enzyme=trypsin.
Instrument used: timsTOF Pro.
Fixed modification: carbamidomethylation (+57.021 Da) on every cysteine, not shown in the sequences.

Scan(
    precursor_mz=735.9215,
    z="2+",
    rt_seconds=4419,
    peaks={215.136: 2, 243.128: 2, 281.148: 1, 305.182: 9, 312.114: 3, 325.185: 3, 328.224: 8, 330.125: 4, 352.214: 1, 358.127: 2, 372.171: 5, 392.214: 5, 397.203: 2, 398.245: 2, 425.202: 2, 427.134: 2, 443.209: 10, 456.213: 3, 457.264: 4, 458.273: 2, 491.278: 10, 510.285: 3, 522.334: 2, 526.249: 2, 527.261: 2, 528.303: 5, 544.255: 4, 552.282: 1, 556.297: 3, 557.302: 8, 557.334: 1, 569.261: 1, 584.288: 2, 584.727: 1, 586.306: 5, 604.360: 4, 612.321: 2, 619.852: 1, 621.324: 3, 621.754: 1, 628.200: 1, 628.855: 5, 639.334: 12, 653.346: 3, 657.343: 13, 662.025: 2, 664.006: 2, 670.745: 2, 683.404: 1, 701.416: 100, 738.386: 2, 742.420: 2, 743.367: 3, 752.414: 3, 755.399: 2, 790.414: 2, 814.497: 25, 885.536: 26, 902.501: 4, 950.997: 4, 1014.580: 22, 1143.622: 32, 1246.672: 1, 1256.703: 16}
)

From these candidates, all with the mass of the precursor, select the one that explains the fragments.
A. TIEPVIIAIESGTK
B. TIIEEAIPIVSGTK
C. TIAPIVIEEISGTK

Option B. Matches (b and y ions) = 5 for A, 16 for B and 5 for C.

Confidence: 0.99
Marked peaks:
y(3) +GTK 305.182
y(4) +S 392.214
y(5) +V 491.278
y(6) +I 604.360
y(7) +P 701.416
y(8) +I 814.497
y(9) +A 885.536
y(10) +E 1014.580
y(11) +E 1143.622
y(12) +I 1256.703
y(12)^2 628.855
b(2) +TI 215.136
b(3) +I 328.224
b(4) +E 457.264
b(5) +E 586.306
b(6) +A 657.343
y(7)-H2O 683.404
y(12)-H2O^2 619.852
b(6)-H2O 639.334
b(7)-H2O 752.414
int(IEEA) 443.209